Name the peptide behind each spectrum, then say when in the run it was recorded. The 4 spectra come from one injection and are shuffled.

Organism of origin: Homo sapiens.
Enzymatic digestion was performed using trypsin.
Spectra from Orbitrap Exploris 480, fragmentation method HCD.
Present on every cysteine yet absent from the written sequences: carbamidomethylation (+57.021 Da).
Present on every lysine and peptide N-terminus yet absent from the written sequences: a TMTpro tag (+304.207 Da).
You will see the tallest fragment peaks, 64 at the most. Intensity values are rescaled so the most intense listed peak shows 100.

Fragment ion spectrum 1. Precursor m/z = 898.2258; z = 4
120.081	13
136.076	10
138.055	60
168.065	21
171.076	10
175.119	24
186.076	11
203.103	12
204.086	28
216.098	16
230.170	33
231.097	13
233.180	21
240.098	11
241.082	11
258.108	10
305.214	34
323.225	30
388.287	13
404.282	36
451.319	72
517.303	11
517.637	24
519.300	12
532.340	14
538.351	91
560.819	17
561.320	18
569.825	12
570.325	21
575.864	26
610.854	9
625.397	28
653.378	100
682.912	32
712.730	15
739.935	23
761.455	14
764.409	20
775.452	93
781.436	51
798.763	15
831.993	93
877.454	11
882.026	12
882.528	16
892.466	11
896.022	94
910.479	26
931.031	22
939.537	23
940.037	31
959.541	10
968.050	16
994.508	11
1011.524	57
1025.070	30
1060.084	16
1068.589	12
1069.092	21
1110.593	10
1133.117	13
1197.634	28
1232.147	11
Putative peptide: VQWKVDNALQSGNSQESVTEQDSK 0.99
Fragment ions:
120.081	13	?
136.076	10	?
138.055	60	?
168.065	21	?
171.076	10	?
175.119	24	?
186.076	11	?
203.103	12	TE-CO internal
204.086	28	?
216.098	16	QS internal
230.170	33	?
231.097	13	TE internal
233.180	21	?
240.098	11	QE-H2O internal
241.082	11	?
258.108	10	QE internal
305.214	34	tag ion
323.225	30	?
388.287	13	?
404.282	36	b(1)
451.319	72	y(1)
517.303	11	?
517.637	24	?
519.300	12	?
532.340	14	b(2)
538.351	91	y(2)
560.819	17	?
561.320	18	?
569.825	12	?
570.325	21	?
575.864	26	b(4)++
610.854	9	?
625.397	28	b(5)++
653.378	100	y(3)
682.912	32	b(6)++
712.730	15	?
739.935	23	b(7)++
761.455	14	?
764.409	20	y(4)-NH3
775.452	93	b(8)++
781.436	51	y(4)
798.763	15	?
831.993	93	b(9)++
877.454	11	?
882.026	12	?
882.528	16	?
892.466	11	y(5)-H2O
896.022	94	b(10)++
910.479	26	y(5)
931.031	22	b(11)-NH3++
939.537	23	b(11)++
940.037	31	b(11)++ 13C
959.541	10	b(12)-NH3++
968.050	16	b(12)++
994.508	11	y(6)-NH3
1011.524	57	y(6)
1025.070	30	b(13)++
1060.084	16	?
1068.589	12	b(14)++
1069.092	21	b(14)++ 13C
1110.593	10	y(7)
1133.117	13	?
1197.634	28	y(8)
1232.147	11	b(17)-NH3++
RT: 74.8 min

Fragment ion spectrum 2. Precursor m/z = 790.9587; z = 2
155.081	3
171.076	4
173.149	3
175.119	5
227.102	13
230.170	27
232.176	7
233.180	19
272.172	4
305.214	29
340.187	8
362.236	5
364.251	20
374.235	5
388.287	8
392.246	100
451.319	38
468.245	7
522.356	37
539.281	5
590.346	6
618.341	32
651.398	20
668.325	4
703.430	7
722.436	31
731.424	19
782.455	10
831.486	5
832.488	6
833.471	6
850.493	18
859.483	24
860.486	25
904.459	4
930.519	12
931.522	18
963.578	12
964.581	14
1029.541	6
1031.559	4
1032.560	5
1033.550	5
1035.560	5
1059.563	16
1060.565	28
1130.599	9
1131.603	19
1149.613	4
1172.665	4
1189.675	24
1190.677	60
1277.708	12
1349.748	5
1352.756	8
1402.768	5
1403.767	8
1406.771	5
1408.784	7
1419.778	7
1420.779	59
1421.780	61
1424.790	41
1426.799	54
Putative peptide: SPELQAEAK 0.99
Fragment ions:
155.081	3	?
171.076	4	?
173.149	3	?
175.119	5	?
227.102	13	PE internal
230.170	27	?
232.176	7	?
233.180	19	?
272.172	4	?
305.214	29	tag ion
340.187	8	PEL internal
362.236	5	?
364.251	20	a(1)
374.235	5	?
388.287	8	?
392.246	100	b(1)
451.319	38	y(1)
468.245	7	PELQ internal
522.356	37	y(2)
539.281	5	PELQA internal
590.346	6	a(3)
618.341	32	b(3)
651.398	20	y(3)
668.325	4	PELQAE internal
703.430	7	a(4)
722.436	31	y(4)
731.424	19	b(4)
782.455	10	?
831.486	5	a(5)
832.488	6	y(5)-H2O
833.471	6	y(5)-NH3
850.493	18	y(5)
859.483	24	b(5)
860.486	25	b(5) 13C
904.459	4	?
930.519	12	b(6)
931.522	18	?
963.578	12	y(6)
964.581	14	y(6) 13C
1029.541	6	?
1031.559	4	?
1032.560	5	?
1033.550	5	?
1035.560	5	?
1059.563	16	b(7)
1060.565	28	?
1130.599	9	b(8)
1131.603	19	?
1149.613	4	?
1172.665	4	?
1189.675	24	y(8)
1190.677	60	?
1277.708	12	?
1349.748	5	?
1352.756	8	?
1402.768	5	?
1403.767	8	?
1406.771	5	?
1408.784	7	?
1419.778	7	?
1420.779	59	?
1421.780	61	?
1424.790	41	?
1426.799	54	?
RT: 50.5 min

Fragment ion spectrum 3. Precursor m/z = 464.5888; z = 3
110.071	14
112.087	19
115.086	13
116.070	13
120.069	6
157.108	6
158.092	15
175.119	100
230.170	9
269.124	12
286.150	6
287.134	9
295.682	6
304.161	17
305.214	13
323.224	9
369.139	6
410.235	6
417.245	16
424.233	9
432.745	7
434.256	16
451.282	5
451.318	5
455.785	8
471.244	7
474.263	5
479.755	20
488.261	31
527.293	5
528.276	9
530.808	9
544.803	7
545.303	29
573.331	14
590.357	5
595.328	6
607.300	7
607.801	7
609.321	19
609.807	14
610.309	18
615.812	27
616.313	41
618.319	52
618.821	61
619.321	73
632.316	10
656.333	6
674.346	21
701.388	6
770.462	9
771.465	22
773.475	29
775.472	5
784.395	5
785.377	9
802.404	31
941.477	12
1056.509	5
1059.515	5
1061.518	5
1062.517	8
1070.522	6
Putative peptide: ERQEQLER 0.99
Fragment ions:
110.071	14	?
112.087	19	imm(R-NH3)
115.086	13	?
116.070	13	?
120.069	6	?
157.108	6	y(1)-H2O
158.092	15	y(1)-NH3
175.119	100	y(1)
230.170	9	?
269.124	12	?
286.150	6	y(2)-H2O
287.134	9	y(2)-NH3
295.682	6	b(2)++
304.161	17	y(2)
305.214	13	tag ion
323.224	9	?
369.139	6	?
410.235	6	?
417.245	16	y(3)
424.233	9	b(4)++
432.745	7	?
434.256	16	b(1)
451.282	5	?
451.318	5	?
455.785	8	?
471.244	7	y(7)-NH3++
474.263	5	?
479.755	20	y(7)++
488.261	31	b(5)++
527.293	5	y(4)-H2O
528.276	9	y(4)-NH3
530.808	9	?
544.803	7	b(6)++
545.303	29	y(4)
573.331	14	b(2)-NH3
590.357	5	b(2)
595.328	6	?
607.300	7	?
607.801	7	?
609.321	19	b(7)++
609.807	14	?
610.309	18	?
615.812	27	?
616.313	41	?
618.319	52	?
618.821	61	?
619.321	73	?
632.316	10	?
656.333	6	y(5)-H2O
674.346	21	y(5)
701.388	6	b(3)-NH3
770.462	9	?
771.465	22	?
773.475	29	?
775.472	5	?
784.395	5	y(6)-H2O
785.377	9	y(6)-NH3
802.404	31	y(6)
941.477	12	y(7)-NH3
1056.509	5	?
1059.515	5	?
1061.518	5	?
1062.517	8	?
1070.522	6	?
RT: 20.7 min

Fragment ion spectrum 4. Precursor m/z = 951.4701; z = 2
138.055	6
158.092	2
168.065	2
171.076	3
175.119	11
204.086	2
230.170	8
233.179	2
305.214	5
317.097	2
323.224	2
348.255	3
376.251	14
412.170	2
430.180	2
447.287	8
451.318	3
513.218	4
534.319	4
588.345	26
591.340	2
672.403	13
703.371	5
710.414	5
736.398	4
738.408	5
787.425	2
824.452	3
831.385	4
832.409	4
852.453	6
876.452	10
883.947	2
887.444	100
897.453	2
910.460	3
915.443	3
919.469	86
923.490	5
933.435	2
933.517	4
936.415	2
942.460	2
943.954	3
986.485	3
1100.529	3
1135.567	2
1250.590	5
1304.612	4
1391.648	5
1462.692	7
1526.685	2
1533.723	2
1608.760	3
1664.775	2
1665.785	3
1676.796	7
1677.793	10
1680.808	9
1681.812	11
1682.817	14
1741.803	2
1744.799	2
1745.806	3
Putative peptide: AASGFNAM[Oxidation]EDAQTLR 0.99
Fragment ions:
138.055	6	?
158.092	2	y(1)-NH3
168.065	2	?
171.076	3	?
175.119	11	y(1)
204.086	2	?
230.170	8	?
233.179	2	?
305.214	5	tag ion
317.097	2	?
323.224	2	?
348.255	3	a(1)
376.251	14	b(1)
412.170	2	?
430.180	2	?
447.287	8	b(2)
451.318	3	?
513.218	4	?
534.319	4	b(3)
588.345	26	y(5)
591.340	2	b(4)
672.403	13	?
703.371	5	y(6)
710.414	5	a(5)
736.398	4	?
738.408	5	b(5)
787.425	2	?
824.452	3	a(6)
831.385	4	?
832.409	4	y(7)
852.453	6	b(6)
876.452	10	?
883.947	2	?
887.444	100	?
897.453	2	?
910.460	3	?
915.443	3	?
919.469	86	precursor-CH4SO++
923.490	5	b(7)
933.435	2	?
933.517	4	?
936.415	2	?
942.460	2	precursor-H2O++
943.954	3	?
986.485	3	y(9)-CH4SO
1100.529	3	y(10)-CH4SO
1135.567	2	b(9)-CH4SO
1250.590	5	b(10)-CH4SO
1304.612	4	y(12)-CH4SO
1391.648	5	y(13)-CH4SO
1462.692	7	y(14)-CH4SO
1526.685	2	y(14)
1533.723	2	?
1608.760	3	?
1664.775	2	?
1665.785	3	?
1676.796	7	?
1677.793	10	?
1680.808	9	?
1681.812	11	?
1682.817	14	?
1741.803	2	?
1744.799	2	?
1745.806	3	?
RT: 55.1 min